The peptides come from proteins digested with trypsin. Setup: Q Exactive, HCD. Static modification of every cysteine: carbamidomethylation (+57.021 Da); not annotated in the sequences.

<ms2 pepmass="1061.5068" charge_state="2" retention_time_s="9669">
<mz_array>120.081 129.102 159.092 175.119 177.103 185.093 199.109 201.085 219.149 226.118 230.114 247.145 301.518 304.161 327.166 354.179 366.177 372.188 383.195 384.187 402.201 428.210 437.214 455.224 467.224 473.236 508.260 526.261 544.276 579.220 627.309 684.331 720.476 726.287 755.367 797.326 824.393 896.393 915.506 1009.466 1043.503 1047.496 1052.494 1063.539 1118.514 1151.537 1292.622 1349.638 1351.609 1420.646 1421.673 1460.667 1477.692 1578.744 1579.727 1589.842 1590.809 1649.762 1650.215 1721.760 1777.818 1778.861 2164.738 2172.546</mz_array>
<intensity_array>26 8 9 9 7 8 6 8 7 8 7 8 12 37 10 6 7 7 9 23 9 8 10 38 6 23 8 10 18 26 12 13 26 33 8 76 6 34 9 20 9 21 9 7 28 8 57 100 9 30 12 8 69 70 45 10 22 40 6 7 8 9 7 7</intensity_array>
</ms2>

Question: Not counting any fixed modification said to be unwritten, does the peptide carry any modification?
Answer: None to report.

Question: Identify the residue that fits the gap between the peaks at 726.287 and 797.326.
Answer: With a residue mass of 71.037, alanine (A) matches the gap of 71.039.

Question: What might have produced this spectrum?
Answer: AATTGAATGAGPWLVAFCDER, probability 0.99

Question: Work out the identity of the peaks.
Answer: 1349.638 [y11] | 797.326 [y6] | 1578.744 [y14] | 1477.692 [y13] | 1292.622 [y10] | 1649.762 [y15] | 455.224 [b6-H2O] | 304.161 [y2] | 896.393 [y7] | 726.287 [y5] | 1420.646 [y12] | 579.220 [y4] | 120.081 [imm F] | 384.187 [b5-H2O] | 473.236 [b6] | 1009.466 [y8] | 544.276 [b7] | 684.331 [b9-H2O] | 627.309 [b8-H2O] | 526.261 [b7-H2O] | 327.166 [b4-H2O] | 1052.494 [p-H2O 2+] | 159.092 [imm W] | 175.119 [y1] | 402.201 [b5] | 755.367 [b10-H2O] | 1777.818 [y17] | 226.118 [b3-H2O] | 1460.667 [y13-NH3] | 230.114 [int. TGA]

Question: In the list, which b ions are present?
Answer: b5, b6 and b7.

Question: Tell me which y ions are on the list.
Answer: y1, y2, y4, y5, y6, y7, y8, y10, y11, y12, y13, y14, y15 and y17.

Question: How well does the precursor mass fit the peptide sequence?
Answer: Calculation gives m/z 1061.5047, hence an error of +1.9 ppm.